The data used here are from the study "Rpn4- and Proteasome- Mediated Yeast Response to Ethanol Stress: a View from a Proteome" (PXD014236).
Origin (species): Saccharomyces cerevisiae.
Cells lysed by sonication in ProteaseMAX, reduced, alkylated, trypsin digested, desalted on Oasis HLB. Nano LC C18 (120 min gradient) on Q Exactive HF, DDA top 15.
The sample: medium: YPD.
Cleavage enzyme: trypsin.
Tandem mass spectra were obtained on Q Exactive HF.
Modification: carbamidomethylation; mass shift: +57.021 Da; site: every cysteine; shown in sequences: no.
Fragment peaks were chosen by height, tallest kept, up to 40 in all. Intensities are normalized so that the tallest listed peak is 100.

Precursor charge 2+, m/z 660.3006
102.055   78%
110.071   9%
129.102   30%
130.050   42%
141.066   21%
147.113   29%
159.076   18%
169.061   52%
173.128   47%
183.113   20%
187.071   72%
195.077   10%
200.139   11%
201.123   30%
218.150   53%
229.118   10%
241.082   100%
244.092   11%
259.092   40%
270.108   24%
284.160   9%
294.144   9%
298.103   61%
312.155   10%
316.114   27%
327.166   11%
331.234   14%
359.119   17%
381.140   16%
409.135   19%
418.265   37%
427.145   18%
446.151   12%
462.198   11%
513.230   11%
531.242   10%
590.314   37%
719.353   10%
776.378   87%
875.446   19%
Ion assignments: int. EE-H2O at 241.082 | y8 at 776.378 | a1 at 102.055 | b2 at 187.071 | b3-H2O at 298.103 | y2 at 218.150 | b2-H2O at 169.061 | int. EE at 259.092 | y4 at 418.265 | y6 at 590.314 | y1-H2O at 129.102 | y2-NH3 at 201.123 | y1 at 147.113 | b3 at 316.114 | y9 at 875.446 | a2 at 159.076 | b4-H2O at 427.145 | int. GEGD at 359.119 | y3 at 331.234 | int. GEG at 244.092 | y2-H2O at 200.139 | int. EV at 229.118 | y7 at 719.353
Peptide call: EGEEVGEGDSIAK
Probability correct: 0.99
Modifications: none; Chemical formula: C53H86N14O25; Calculated monoisotopic mass: 1318.5889 Da; Bond coverage: 10 of 12; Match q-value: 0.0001; Protein match: Chromatin structure-remodeling complex protein RSC8 (RSC8, P43609); Measured neutral mass: 1318.587 Da; Order not fixed by the main ion series: E1-G2, G8-D9